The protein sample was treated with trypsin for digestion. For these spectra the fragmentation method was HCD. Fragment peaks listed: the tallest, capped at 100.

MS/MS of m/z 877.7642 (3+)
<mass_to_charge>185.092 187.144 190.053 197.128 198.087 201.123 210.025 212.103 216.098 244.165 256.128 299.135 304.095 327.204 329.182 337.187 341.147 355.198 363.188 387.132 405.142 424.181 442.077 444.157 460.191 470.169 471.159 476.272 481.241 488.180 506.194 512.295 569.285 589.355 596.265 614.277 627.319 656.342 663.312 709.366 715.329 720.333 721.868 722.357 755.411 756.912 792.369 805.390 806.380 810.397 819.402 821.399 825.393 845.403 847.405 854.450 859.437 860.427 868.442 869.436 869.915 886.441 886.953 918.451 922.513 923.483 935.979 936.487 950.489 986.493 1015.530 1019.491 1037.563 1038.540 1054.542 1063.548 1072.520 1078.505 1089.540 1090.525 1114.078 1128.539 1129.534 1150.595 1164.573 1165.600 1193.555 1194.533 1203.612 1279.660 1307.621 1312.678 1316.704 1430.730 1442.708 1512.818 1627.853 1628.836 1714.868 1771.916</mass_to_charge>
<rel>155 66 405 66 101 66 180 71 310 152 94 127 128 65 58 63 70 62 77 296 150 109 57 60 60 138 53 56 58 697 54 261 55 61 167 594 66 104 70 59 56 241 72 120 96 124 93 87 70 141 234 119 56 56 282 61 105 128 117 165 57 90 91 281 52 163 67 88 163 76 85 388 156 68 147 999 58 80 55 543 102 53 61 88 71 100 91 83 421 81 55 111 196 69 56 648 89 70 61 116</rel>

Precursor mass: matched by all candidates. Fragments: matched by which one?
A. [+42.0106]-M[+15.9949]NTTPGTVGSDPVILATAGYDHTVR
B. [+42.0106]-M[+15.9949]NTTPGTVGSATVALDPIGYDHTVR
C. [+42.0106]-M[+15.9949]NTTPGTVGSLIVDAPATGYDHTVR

A = [+42.0106]-M[+15.9949]NTTPGTVGSDPVILATAGYDHTVR. b and y ion matches: 23 for A, 16 for B and 17 for C.

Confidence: 0.99
Matched peaks: [(512.295, "y4"), (627.319, "y5"), (847.405, "y7"), (918.451, "y8"), (1019.491, "y9"), (1090.525, "y10"), (1203.612, "y11"), (1316.704, "y12"), (1512.818, "y14"), (756.912, "y14 2+"), (1627.853, "y15"), (1714.868, "y16"), (1771.916, "y17"), (886.441, "y17 2+"), (935.979, "y18 2+"), (986.493, "y19 2+"), (1063.548, "y21 2+"), (1114.078, "y22 2+"), (1164.573, "y23 2+"), (190.053, "b1"), (304.095, "b2"), (405.142, "b3"), (506.194, "b4"), (1072.520, "y10-H2O"), (1054.542, "y21-H2O 2+"), (341.147, "b3-CH4SO"), (387.132, "b3-H2O"), (488.180, "b4-H2O"), (596.265, "b6-CH4SO"), (197.128, "int(PV)"), (198.087, "int(NT-H2O)"), (201.123, "int(TV)"), (216.098, "int(NT)"), (256.128, "int(TPG)"), (355.198, "int(PGTV)"), (936.487, "y18 2+ iso1")]